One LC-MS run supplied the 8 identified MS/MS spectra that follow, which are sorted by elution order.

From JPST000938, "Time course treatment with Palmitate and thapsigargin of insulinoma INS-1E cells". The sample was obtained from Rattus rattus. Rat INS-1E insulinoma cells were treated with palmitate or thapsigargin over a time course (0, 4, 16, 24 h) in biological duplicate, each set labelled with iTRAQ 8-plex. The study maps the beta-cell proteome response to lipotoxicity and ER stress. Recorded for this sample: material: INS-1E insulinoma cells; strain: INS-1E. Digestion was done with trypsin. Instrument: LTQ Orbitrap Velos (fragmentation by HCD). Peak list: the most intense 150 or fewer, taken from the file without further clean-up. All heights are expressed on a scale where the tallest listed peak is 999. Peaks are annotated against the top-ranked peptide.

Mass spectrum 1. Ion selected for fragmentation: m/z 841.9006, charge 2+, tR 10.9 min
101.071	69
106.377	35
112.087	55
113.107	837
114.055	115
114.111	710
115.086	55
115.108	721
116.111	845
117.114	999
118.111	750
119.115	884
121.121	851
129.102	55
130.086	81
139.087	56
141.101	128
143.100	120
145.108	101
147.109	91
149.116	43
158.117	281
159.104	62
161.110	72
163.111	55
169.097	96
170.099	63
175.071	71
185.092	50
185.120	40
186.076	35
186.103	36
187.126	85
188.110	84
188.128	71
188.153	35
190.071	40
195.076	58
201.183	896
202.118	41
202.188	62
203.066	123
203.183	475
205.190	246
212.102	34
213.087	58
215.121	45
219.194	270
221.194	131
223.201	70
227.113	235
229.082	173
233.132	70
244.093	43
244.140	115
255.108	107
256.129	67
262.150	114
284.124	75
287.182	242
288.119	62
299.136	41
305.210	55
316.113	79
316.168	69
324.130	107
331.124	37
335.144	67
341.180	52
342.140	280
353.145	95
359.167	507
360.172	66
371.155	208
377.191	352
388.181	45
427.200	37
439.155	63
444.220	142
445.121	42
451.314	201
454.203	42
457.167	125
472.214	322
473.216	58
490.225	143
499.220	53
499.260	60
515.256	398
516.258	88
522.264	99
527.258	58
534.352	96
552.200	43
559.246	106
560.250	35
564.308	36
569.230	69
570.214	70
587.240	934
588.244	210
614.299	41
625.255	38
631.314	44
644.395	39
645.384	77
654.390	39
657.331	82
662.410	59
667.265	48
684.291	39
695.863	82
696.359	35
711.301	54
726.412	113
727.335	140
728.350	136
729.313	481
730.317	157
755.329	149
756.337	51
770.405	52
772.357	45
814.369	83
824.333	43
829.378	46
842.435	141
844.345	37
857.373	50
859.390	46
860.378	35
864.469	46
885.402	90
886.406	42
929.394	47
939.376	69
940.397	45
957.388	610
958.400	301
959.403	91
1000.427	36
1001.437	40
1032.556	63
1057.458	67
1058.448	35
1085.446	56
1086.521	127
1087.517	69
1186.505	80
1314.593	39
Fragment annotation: 101.071 (Imm-Q) | 112.087 (Imm-R-NH3) | 113.107 (reporter ion) | 114.111 (reporter ion) | 115.108 (reporter ion) | 116.111 (reporter ion) | 117.114 (reporter ion) | 118.111 (reporter ion) | 119.115 (reporter ion) | 121.121 (reporter ion) | 229.082 (b2) | 256.129 (int(PAS)) | 284.124 (int(DPA)) | 288.119 (a3) | 305.210 (whole tag) | 316.113 (b3) | 331.124 (int(SDQ)) | 359.167 (int(DSR)) | 360.172 (int(DSR) 13C) | 371.155 (int(DPAS)) | 444.220 (a4) | 451.314 (y1) | 454.203 (b4-H2O) | 472.214 (b4) | 473.216 (b4 13C) | 499.220 (int(PASDQ)) | 534.352 (y2-CH4SO) | 559.246 (a5) | 560.250 (a5 13C) | 569.230 (b5-H2O) | 570.214 (b5-NH3) | 587.240 (b5) | 588.244 (b5 13C) | 662.410 (y3-CH4SO) | 667.265 (b6-NH3) | 684.291 (b6) | 726.412 (y3) | 727.335 (a7) | 755.329 (b7) | 756.337 (b7 13C) | 864.469 (y5-CH4SO) | 929.394 (a9) | 939.376 (b9-H2O) | 957.388 (b9) | 958.400 (b9 13C) | 959.403 (b9 13C2) | 1032.556 (y7-CH4SO) | 1057.458 (a10) | 1058.448 (a10 13C) | 1085.446 (b10)
Interpretation: (ac)-ADSRDPASDQM(ox)K(itraq8), 0.99
Elemental formula: C60[13C]7H111N20[15N]O27S; Explained intensity: 55%; Bond coverage: 9 of 11

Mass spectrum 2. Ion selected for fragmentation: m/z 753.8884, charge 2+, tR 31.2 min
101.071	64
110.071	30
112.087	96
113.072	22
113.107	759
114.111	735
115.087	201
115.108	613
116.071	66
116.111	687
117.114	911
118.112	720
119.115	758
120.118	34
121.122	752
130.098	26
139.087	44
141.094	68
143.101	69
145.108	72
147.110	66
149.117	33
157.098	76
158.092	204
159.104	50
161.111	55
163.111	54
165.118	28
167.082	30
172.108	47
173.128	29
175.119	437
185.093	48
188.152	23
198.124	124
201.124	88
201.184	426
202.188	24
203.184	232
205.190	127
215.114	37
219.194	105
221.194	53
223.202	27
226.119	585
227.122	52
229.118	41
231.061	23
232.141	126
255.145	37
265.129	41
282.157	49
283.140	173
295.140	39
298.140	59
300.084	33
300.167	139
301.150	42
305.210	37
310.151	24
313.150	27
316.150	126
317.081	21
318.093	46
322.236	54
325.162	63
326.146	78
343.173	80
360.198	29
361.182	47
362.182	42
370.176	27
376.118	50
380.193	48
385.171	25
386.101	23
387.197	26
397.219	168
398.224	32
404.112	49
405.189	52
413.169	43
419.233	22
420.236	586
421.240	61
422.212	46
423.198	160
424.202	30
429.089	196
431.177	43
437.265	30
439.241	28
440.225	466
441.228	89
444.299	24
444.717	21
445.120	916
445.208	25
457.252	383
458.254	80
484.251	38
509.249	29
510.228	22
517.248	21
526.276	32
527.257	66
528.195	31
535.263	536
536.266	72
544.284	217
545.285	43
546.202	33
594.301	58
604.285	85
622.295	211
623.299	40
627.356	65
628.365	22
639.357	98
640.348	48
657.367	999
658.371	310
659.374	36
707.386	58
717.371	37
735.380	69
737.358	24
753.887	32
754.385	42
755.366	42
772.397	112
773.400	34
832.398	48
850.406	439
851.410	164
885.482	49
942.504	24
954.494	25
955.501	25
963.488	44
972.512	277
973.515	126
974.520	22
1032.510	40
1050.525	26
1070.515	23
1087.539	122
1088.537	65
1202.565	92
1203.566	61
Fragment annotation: 101.071 (Imm-Q) | 112.087 (Imm-R-NH3) | 113.107 (reporter ion) | 114.111 (reporter ion) | 115.108 (reporter ion) | 116.111 (reporter ion) | 117.114 (reporter ion) | 118.112 (reporter ion) | 119.115 (reporter ion) | 120.118 (reporter ion) | 121.122 (reporter ion) | 157.098 (int(SP-CO)) | 158.092 (y1-NH3) | 167.082 (int(SP-H2O)) | 173.128 (int(SL-CO)) | 175.119 (y1) | 185.093 (int(SP)) | 198.124 (int(PQ-CO)) | 201.124 (int(SL)) | 215.114 (y2-NH3) | 226.119 (int(PQ)) | 227.122 (int(PQ) 13C) | 229.118 (int(LD)) | 232.141 (y2) | 283.140 (int(PQG)) | 295.140 (int(SPQ-H2O)) | 298.140 (int(DSL-H2O)) | 305.210 (whole tag) | 313.150 (int(SPQ)) | 316.150 (int(DSL)) | 343.173 (y3-NH3) | 360.198 (y3) | 370.176 (int(SPQG)) | 420.236 (b1) | 421.240 (b1 13C) | 431.177 (int(DSLD)) | 439.241 (y4-H2O) | 440.225 (y4-NH3) | 441.228 (y4-NH3 13C) | 457.252 (y4) | 458.254 (y4 13C) | 517.248 (b2-H2O) | 526.276 (y5-H2O) | 527.257 (y5-NH3) | 535.263 (b2) | 536.266 (b2 13C) | 544.284 (y5) | 545.285 (y5 13C) | 594.301 (a3) | 604.285 (b3-H2O) | 622.295 (b3) | 623.299 (b3 13C) | 639.357 (y6-H2O) | 640.348 (y6-NH3) | 657.367 (y6) | 658.371 (y6 13C) | 659.374 (y6 13C2) | 707.386 (a4) | 717.371 (b4-H2O) | 735.380 (b4) | 753.887 (prec++) | 754.385 (prec++ 13C) | 772.397 (y7) | 773.400 (y7 13C) | 832.398 (b5-H2O) | 850.406 (b5) | 851.410 (b5 13C) | 885.482 (y8) | 954.494 (y9-H2O) | 955.501 (y9-H2O 13C) | 963.488 (b6) | 972.512 (y9) | 973.515 (y9 13C) | 974.520 (y9 13C2) | 1032.510 (b7-H2O) | 1050.525 (b7) | 1070.515 (y10-NH3) | 1087.539 (y10) | 1088.537 (y10 13C)
Interpretation: (itraq8)-DDSLDLSPQGR, 0.99
Elemental formula: C55[13C]7H103N18[15N]O24; Explained intensity: 75%; Bond coverage: 10 of 10

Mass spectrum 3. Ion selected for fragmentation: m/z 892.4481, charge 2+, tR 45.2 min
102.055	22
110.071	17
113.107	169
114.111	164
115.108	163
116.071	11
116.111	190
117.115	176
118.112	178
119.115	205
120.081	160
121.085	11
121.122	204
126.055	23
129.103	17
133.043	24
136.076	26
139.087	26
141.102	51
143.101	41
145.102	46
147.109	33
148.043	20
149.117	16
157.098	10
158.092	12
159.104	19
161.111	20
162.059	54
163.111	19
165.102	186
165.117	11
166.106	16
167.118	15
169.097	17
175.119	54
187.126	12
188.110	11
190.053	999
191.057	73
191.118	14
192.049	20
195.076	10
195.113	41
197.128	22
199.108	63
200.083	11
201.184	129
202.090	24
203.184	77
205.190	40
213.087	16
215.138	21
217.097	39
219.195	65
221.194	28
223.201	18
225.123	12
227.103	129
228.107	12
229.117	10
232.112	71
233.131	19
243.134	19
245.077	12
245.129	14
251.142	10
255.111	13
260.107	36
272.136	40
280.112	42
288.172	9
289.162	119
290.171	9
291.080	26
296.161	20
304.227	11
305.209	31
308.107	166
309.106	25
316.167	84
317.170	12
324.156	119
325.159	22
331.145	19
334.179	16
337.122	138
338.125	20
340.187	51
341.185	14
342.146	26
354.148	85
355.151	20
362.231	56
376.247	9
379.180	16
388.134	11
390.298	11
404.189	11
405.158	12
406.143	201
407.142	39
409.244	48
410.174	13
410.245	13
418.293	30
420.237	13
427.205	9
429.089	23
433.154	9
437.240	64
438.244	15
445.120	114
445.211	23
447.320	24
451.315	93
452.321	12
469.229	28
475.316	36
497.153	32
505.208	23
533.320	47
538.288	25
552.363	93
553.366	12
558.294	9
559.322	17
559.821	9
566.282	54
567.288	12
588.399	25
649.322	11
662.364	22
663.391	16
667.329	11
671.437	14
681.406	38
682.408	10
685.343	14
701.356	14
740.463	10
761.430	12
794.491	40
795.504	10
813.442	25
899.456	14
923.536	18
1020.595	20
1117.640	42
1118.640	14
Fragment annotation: 102.055 (Imm-E) | 113.107 (reporter ion) | 114.111 (reporter ion) | 115.108 (reporter ion) | 116.111 (reporter ion) | 117.115 (reporter ion) | 118.112 (reporter ion) | 119.115 (reporter ion) | 121.122 (reporter ion) | 133.043 (Imm-C(cam)) | 162.059 (a1) | 190.053 (b1) | 191.057 (b1 13C) | 305.209 (whole tag) | 324.156 (int(PPE)) | 325.159 (int(PPE) 13C) | 331.145 (int(C(cam)VA)) | 337.122 (b2) | 338.125 (b2 13C) | 340.187 (int(PEL)) | 341.185 (int(PEL) 13C) | 433.154 (b3-CH4SO) | 437.240 (int(PPEL)) | 438.244 (int(PPEL) 13C) | 451.315 (y1) | 452.321 (y1 13C) | 469.229 (int(PELE)) | 497.153 (b3) | 552.363 (y2) | 553.366 (y2 13C) | 559.322 (y7++) | 559.821 (y7++ 13C) | 566.282 (int(PPELE)) | 567.288 (int(PPELE) 13C) | 663.391 (y3-H2O) | 667.329 (int(PPELET)) | 681.406 (y3) | 682.408 (y3 13C) | 794.491 (y4) | 795.504 (y4 13C) | 923.536 (y5) | 1020.595 (y6) | 1117.640 (y7) | 1118.640 (y7 13C)
Interpretation: (ac)-M(ox)FC(cam)VAPPELETK(itraq8), 0.99
Elemental formula: C72[13C]7H126N17[15N]O24S2; Explained intensity: 51%; Bond coverage: 10 of 11

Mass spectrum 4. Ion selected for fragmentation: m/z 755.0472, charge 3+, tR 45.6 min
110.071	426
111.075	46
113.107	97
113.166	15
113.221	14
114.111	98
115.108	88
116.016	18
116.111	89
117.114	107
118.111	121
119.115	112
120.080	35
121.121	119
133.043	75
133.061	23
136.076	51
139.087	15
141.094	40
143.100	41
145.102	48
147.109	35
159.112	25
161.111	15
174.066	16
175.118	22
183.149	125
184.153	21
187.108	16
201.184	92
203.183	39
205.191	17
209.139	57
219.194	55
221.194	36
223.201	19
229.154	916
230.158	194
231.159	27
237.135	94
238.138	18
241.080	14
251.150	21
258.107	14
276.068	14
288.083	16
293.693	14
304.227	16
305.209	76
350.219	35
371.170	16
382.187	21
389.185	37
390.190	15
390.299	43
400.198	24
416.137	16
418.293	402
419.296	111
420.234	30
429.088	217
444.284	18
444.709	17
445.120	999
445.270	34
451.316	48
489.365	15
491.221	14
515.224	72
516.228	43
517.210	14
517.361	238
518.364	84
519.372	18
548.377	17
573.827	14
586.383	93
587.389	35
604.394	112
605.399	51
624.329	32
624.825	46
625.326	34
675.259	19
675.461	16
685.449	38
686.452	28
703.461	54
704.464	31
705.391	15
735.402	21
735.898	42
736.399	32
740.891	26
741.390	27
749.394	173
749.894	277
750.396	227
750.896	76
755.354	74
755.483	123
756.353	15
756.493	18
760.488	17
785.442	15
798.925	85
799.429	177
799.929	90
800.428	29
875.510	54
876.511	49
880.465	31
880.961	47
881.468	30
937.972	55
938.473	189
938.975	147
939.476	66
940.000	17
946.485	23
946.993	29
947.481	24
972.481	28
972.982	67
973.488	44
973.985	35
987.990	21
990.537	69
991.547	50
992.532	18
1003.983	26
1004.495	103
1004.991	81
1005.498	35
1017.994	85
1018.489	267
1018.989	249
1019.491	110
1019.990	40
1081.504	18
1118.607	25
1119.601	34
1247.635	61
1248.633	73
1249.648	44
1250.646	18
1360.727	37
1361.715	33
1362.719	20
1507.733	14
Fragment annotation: 110.071 (Imm-H) | 111.075 (Imm-H 13C) | 113.107 (reporter ion) | 114.111 (reporter ion) | 115.108 (reporter ion) | 116.111 (reporter ion) | 117.114 (reporter ion) | 118.111 (reporter ion) | 119.115 (reporter ion) | 121.121 (reporter ion) | 133.043 (Imm-C(cam)) | 136.076 (Imm-Y) | 159.112 (int(VS-CO)) | 187.108 (int(VS)) | 209.139 (int(HV-CO)) | 229.154 (y2) | 230.158 (y2 13C) | 231.159 (y2 13C2) | 237.135 (int(HV)) | 238.138 (int(HV) 13C) | 251.150 (int(IH)) | 258.107 (int(QE)) | 276.068 (int(DC(cam))) | 288.083 (int(GDD)) | 305.209 (whole tag) | 350.219 (int(IHV)) | 371.170 (y3-H2O) | 389.185 (y3) | 390.190 (y3 13C) | 390.299 (a1) | 400.198 (int(HVY)) | 416.137 (int(GDDQ)) | 418.293 (b1) | 419.296 (b1 13C) | 489.365 (a2) | 515.224 (int(HVYD)) | 516.228 (int(HVYD) 13C) | 517.361 (b2) | 518.364 (b2 13C) | 519.372 (b2 13C2) | 586.383 (b3-H2O) | 587.389 (b3-H2O 13C) | 604.394 (b3) | 605.399 (b3 13C) | 675.461 (a4) | 685.449 (b4-H2O) | 686.452 (b4-H2O 13C) | 703.461 (b4) | 704.464 (b4 13C) | 740.891 (b11-NH3++) | 741.390 (b11-NH3++ 13C) | 749.394 (b11++) | 749.894 (b11++ 13C) | 750.396 (b11++ 13C2) | 750.896 (b11++ 13C3) | 760.488 (b5) | 798.925 (b12++) | 875.510 (b6) | 876.511 (b6 13C) | 880.465 (b13++) | 880.961 (b13++ 13C) | 881.468 (b13++ 13C2) | 937.972 (b14++) | 990.537 (b7) | 991.547 (b7 13C) | 1017.994 (b15++) | 1118.607 (b8) | 1119.601 (b8 13C) | 1247.635 (b9) | 1248.633 (b9 13C) | 1249.648 (b9 13C2) | 1250.646 (b9 13C3) | 1360.727 (b10) | 1361.715 (b10 13C) | 1362.719 (b10 13C2)
Interpretation: (itraq8)-IVSVGDDQEIHVYDC(cam)PI, 0.99
Elemental formula: C92[13C]7H155N24[15N]O33S; Explained intensity: 57%; Bond coverage: 15 of 16

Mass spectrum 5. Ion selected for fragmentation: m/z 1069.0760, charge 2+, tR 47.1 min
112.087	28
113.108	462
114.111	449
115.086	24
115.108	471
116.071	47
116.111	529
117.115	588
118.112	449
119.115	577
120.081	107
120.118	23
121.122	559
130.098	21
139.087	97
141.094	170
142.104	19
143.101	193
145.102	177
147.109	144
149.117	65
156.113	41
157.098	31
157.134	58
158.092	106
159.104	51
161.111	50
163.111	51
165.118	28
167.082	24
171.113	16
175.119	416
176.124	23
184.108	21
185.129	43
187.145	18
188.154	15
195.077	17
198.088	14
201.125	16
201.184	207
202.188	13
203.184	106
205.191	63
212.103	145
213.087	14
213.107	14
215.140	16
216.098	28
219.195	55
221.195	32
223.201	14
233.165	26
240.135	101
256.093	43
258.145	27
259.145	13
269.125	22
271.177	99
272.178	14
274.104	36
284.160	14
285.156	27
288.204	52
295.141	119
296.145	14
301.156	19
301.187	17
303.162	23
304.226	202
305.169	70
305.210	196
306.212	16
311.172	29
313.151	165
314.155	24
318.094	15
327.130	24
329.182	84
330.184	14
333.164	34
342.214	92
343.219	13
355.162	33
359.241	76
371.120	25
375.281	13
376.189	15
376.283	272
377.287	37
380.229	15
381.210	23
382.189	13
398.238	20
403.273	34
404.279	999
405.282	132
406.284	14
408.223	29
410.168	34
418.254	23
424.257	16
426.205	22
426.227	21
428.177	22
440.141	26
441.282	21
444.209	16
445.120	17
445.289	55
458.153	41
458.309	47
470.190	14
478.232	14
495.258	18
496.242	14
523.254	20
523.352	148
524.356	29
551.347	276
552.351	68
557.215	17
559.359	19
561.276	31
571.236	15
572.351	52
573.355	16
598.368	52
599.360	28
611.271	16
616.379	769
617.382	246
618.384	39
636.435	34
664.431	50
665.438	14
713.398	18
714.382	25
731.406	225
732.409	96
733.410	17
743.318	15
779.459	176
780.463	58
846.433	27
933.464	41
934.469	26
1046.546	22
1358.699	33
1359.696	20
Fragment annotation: 112.087 (Imm-R-NH3) | 113.108 (reporter ion) | 114.111 (reporter ion) | 115.108 (reporter ion) | 116.111 (reporter ion) | 117.115 (reporter ion) | 118.112 (reporter ion) | 119.115 (reporter ion) | 120.118 (reporter ion) | 121.122 (reporter ion) | 157.134 (int(AL-CO)) | 158.092 (y1-NH3) | 171.113 (int(VA)) | 175.119 (y1) | 176.124 (y1 13C) | 184.108 (int(PN-CO)) | 185.129 (int(AL)) | 187.145 (int(TL-CO)) | 198.088 (int(NT-H2O)) | 201.125 (int(LS)) | 212.103 (int(PN)) | 213.087 (int(DP)) | 213.107 (int(PN) 13C) | 215.140 (int(TL)) | 216.098 (int(NT)) | 240.135 (int(GTV-H2O)) | 256.093 (int(DGT-H2O)) | 258.145 (int(GTV)) | 271.177 (y2-NH3) | 272.178 (y2-NH3 13C) | 274.104 (int(DGT)) | 288.204 (y2) | 295.141 (int(PNT-H2O)) | 296.145 (int(PNT-H2O) 13C) | 305.210 (whole tag) | 306.212 (whole tag 13C) | 311.172 (int(NTL-H2O)) | 313.151 (int(PNT)) | 314.155 (int(PNT) 13C) | 318.094 (int(SDD)) | 327.130 (int(DPN)) | 329.182 (int(NTL)) | 330.184 (int(NTL) 13C) | 342.214 (y3-NH3) | 343.219 (y3-NH3 13C) | 359.241 (y3) | 376.189 (int(FLD)) | 376.283 (a1) | 377.287 (a1 13C) | 404.279 (b1) | 405.282 (b1 13C) | 406.284 (b1 13C2) | 428.177 (int(DPNT)) | 441.282 (y4-NH3) | 458.309 (y4) | 523.352 (a2) | 524.356 (a2 13C) | 551.347 (b2) | 552.351 (b2 13C) | 559.359 (y5) | 598.368 (y6-H2O) | 616.379 (y6) | 617.382 (y6 13C) | 618.384 (y6 13C2) | 636.435 (a3) | 664.431 (b3) | 665.438 (b3 13C) | 713.398 (y7-H2O) | 714.382 (y7-NH3) | 731.406 (y7) | 732.409 (y7 13C) | 733.410 (y7 13C2) | 779.459 (b4) | 780.463 (b4 13C) | 846.433 (y8) | 933.464 (y9) | 934.469 (y9 13C) | 1046.546 (y10) | 1358.699 (y13) | 1359.696 (y13 13C)
Interpretation: (itraq8)-VFLDPNTLSDDGTVALR, 0.99
Elemental formula: C87[13C]7H153N24[15N]O31; Explained intensity: 77%; Bond coverage: 14 of 16

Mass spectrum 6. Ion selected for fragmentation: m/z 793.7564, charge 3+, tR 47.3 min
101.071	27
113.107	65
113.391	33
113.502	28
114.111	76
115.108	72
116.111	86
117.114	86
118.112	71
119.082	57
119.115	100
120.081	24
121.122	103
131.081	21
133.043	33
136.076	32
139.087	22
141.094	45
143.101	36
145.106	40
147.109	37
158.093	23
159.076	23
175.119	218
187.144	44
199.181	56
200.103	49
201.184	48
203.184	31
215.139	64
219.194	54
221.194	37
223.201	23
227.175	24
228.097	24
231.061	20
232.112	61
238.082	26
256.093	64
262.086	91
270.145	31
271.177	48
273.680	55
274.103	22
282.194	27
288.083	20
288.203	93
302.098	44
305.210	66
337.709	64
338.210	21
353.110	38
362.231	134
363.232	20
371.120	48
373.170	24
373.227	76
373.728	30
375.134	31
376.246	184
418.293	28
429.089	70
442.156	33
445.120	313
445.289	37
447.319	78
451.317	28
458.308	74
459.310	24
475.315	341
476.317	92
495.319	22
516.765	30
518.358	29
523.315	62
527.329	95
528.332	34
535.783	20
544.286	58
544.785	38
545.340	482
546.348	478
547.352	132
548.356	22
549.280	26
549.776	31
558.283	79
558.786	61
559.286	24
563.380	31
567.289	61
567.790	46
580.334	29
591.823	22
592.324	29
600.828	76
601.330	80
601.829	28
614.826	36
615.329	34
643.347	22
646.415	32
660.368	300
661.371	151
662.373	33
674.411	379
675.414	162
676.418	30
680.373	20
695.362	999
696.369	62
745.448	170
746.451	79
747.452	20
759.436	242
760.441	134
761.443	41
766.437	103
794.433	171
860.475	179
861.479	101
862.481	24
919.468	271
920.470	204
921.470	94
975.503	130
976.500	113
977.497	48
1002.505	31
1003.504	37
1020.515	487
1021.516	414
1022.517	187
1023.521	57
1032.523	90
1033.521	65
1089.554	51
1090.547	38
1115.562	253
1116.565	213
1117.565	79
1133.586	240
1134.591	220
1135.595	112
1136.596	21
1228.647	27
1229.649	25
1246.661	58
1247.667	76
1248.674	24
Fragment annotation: 101.071 (Imm-Q) | 113.107 (reporter ion) | 114.111 (reporter ion) | 115.108 (reporter ion) | 116.111 (reporter ion) | 117.114 (reporter ion) | 118.112 (reporter ion) | 119.115 (reporter ion) | 121.122 (reporter ion) | 131.081 (int(GT-CO)) | 133.043 (Imm-C(cam)) | 158.093 (y1-NH3) | 159.076 (int(GT)) | 175.119 (y1) | 187.144 (int(TL-CO)) | 199.181 (int(LI-CO)) | 200.103 (int(AQ)) | 215.139 (int(TL)) | 227.175 (int(LI)) | 231.061 (int(DD)) | 256.093 (int(DGT-H2O)) | 262.086 (int(TC(cam))) | 271.177 (y2-NH3) | 274.103 (int(DGT)) | 288.083 (int(DDG)) | 288.203 (y2) | 302.098 (int(ADD)) | 305.210 (whole tag) | 362.231 (b1) | 363.232 (b1 13C) | 373.170 (int(DSGI)) | 375.134 (int(C(cam)VD)) | 447.319 (a2) | 458.308 (y4) | 459.310 (y4 13C) | 475.315 (b2) | 476.317 (b2 13C) | 518.358 (a3) | 527.329 (y5-H2O) | 528.332 (y5-H2O 13C) | 545.340 (y5) | 643.347 (y6-NH3) | 646.415 (a4) | 660.368 (y6) | 661.371 (y6 13C) | 662.373 (y6 13C2) | 674.411 (b4) | 675.414 (b4 13C) | 676.418 (b4 13C2) | 745.448 (b5) | 746.451 (b5 13C) | 747.452 (b5 13C2) | 759.436 (y7) | 760.441 (y7 13C) | 761.443 (y7 13C2) | 860.475 (b6) | 861.479 (b6 13C) | 862.481 (b6 13C2) | 919.468 (y8) | 920.470 (y8 13C) | 921.470 (y8 13C2) | 975.503 (b7) | 976.500 (b7 13C) | 977.497 (b7 13C2) | 1002.505 (y9-H2O) | 1003.504 (y9-H2O 13C) | 1020.515 (y9) | 1021.516 (y9 13C) | 1022.517 (y9 13C2) | 1023.521 (y9 13C3) | 1032.523 (b8) | 1033.521 (b8 13C) | 1115.562 (b9-H2O) | 1116.565 (b9-H2O 13C) | 1117.565 (b9-H2O 13C2) | 1133.586 (b9) | 1134.591 (b9 13C) | 1135.595 (b9 13C2) | 1136.596 (b9 13C3) | 1228.647 (b10-H2O) | 1229.649 (b10-H2O 13C) | 1246.661 (b10) | 1247.667 (b10 13C) | 1248.674 (b10 13C2)
Interpretation: (itraq8)-GLAQADDGTLITC(cam)VDSGILR, 0.99
Elemental formula: C93[13C]7H171N28[15N]O35S; Explained intensity: 65%; Bond coverage: 17 of 19

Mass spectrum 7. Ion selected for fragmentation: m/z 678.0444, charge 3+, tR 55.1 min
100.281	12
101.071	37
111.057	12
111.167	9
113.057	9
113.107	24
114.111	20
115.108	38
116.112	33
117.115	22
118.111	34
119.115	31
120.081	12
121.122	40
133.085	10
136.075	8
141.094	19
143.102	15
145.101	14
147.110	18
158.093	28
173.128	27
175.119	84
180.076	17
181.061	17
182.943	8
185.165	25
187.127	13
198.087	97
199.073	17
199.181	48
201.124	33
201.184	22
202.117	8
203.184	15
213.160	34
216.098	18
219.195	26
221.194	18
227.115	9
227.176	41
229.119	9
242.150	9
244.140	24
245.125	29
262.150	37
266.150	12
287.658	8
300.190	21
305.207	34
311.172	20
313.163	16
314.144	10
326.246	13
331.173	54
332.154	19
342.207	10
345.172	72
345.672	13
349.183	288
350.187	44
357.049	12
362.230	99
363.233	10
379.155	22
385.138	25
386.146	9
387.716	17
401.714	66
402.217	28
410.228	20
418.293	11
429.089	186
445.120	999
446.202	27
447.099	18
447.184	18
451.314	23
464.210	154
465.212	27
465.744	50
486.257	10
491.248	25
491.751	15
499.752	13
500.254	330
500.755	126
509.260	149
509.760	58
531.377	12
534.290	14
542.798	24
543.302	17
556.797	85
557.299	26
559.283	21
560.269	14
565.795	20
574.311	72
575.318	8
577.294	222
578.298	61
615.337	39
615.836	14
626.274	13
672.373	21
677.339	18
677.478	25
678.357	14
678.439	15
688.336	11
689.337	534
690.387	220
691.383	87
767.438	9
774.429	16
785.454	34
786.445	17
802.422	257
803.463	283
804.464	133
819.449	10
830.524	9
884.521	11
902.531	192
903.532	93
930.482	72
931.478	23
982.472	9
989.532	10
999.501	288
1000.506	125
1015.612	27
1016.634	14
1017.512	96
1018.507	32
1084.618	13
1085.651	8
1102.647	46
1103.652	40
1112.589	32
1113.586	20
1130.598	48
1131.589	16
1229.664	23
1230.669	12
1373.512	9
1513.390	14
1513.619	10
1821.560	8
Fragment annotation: 101.071 (Imm-Q) | 113.107 (reporter ion) | 114.111 (reporter ion) | 115.108 (reporter ion) | 116.112 (reporter ion) | 117.115 (reporter ion) | 118.111 (reporter ion) | 119.115 (reporter ion) | 121.122 (reporter ion) | 158.093 (y1-NH3) | 173.128 (int(SL-CO)) | 175.119 (y1) | 185.165 (int(LV-CO)) | 198.087 (int(QS-H2O)) | 199.181 (int(LL-CO)) | 201.124 (int(SL)) | 213.160 (int(LV)) | 216.098 (int(QS)) | 227.176 (int(LL)) | 229.119 (int(DL)) | 242.150 (int(LQ)) | 244.140 (y2-H2O) | 245.125 (y2-NH3) | 262.150 (y2) | 300.190 (int(SLV)) | 305.207 (whole tag) | 326.246 (int(LVL)) | 331.173 (y3-H2O) | 332.154 (y3-NH3) | 342.207 (int(LLD)) | 349.183 (y3) | 350.187 (y3 13C) | 362.230 (b1) | 363.233 (b1 13C) | 446.202 (y4-H2O) | 447.184 (y4-NH3) | 464.210 (y4) | 465.212 (y4 13C) | 559.283 (y5-H2O) | 560.269 (y5-NH3) | 574.311 (b3) | 575.318 (b3 13C) | 577.294 (y5) | 578.298 (y5 13C) | 689.337 (b4) | 690.387 (y6) | 691.383 (y6 13C) | 774.429 (a5) | 785.454 (y7-H2O) | 786.445 (y7-NH3) | 802.422 (b5) | 803.463 (y7) | 804.464 (y7 13C) | 884.521 (y8-H2O) | 902.531 (y8) | 903.532 (y8 13C) | 930.482 (b6) | 931.478 (b6 13C) | 989.532 (a7) | 999.501 (b7-H2O) | 1000.506 (b7-H2O 13C) | 1015.612 (y9) | 1017.512 (b7) | 1018.507 (b7 13C) | 1084.618 (y10-H2O) | 1102.647 (y10) | 1103.652 (y10 13C) | 1112.589 (b8-H2O) | 1113.586 (b8-H2O 13C) | 1130.598 (b8) | 1131.589 (b8 13C) | 1229.664 (b9) | 1230.669 (b9 13C)
Interpretation: (itraq8)-GPDDLQSLVLLLDSSR, 0.99
Elemental formula: C81[13C]7H150N23[15N]O30; Explained intensity: 61%; Bond coverage: 14 of 15

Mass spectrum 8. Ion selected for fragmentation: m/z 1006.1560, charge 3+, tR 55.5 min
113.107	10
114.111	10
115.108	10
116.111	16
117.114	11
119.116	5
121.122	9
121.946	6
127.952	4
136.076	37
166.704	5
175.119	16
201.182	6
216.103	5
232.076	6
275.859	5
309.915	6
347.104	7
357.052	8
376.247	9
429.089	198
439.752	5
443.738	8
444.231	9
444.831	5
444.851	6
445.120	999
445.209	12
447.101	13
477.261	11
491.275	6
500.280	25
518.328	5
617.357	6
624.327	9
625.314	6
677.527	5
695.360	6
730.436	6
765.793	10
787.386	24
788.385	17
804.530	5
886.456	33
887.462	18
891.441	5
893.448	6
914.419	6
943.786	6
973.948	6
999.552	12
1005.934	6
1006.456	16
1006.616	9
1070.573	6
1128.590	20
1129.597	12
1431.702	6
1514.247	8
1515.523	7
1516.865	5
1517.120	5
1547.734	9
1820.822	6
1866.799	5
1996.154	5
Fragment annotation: 113.107 (reporter ion) | 114.111 (reporter ion) | 115.108 (reporter ion) | 116.111 (reporter ion) | 117.114 (reporter ion) | 119.116 (reporter ion) | 121.122 (reporter ion) | 136.076 (Imm-Y) | 175.119 (y1) | 477.261 (b2) | 500.280 (y4-H2O) | 617.357 (y5) | 624.327 (b3) | 730.436 (y6) | 787.386 (b4) | 788.385 (b4 13C) | 886.456 (b5) | 887.462 (b5 13C) | 999.552 (b6) | 1128.590 (b7) | 1129.597 (b7 13C)
Interpretation: (itraq8)-GDFYVIEYAAC(cam)DATYNEIVTLER, 0.90
Elemental formula: C128[13C]7H202N31[15N]O44S; Explained intensity: 18%; Bond coverage: 9 of 22